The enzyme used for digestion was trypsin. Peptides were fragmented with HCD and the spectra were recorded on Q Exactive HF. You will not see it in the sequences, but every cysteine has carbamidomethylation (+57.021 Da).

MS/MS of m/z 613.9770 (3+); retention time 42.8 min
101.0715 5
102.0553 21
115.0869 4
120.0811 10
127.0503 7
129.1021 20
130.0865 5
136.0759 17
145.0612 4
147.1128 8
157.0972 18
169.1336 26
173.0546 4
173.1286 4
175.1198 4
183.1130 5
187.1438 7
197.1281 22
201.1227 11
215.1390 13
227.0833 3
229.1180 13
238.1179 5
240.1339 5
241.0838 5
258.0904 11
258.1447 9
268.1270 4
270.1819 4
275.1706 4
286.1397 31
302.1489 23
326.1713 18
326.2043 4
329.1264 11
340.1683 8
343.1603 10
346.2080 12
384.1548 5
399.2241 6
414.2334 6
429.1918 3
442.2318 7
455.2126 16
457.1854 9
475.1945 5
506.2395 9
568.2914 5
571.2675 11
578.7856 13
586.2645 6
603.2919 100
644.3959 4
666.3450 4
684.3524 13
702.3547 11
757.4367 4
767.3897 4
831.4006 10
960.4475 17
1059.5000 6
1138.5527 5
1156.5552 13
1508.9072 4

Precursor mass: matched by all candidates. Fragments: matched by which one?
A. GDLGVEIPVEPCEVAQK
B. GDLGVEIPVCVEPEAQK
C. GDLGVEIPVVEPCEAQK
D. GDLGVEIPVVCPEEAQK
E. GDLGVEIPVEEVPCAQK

The answer is E, GDLGVEIPVEEVPCAQK. Matches among the b and y ions: 14 for A, 13 for B, 13 for C, 13 for D and 19 for E.

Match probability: 99%
Peak annotations:
101.0715,imm. Q
102.0553,imm. E
129.1021,y1-H2O
130.0865,y1-NH3
145.0612,a2
147.1128,y1
157.0972,int(GV)
169.1336,int(PV-CO)
173.0546,b2
197.1281,int(PV)
201.1227,int(DL-CO)
229.1180,int(DL)
258.0904,int(PC)
258.1447,a3
268.1270,b3-H2O
270.1819,int(LGV)
275.1706,y2
286.1397,b3
302.1489,y5²⁺
326.1713,int(PVE)
329.1264,int(PCA)
343.1603,b4
346.2080,y3
399.2241,int(LGVE)
414.2334,a5
442.2318,b5
455.2126,int(PVEE)
457.1854,int(PCAQ)
506.2395,y4
571.2675,b6
578.7856,y10²⁺
586.2645,y5-NH3
603.2919,y5
666.3450,b7-H2O
684.3524,b7
702.3547,y6
831.4006,y7
960.4475,y8
1059.5000,y9
1138.5527,b11
1156.5552,y10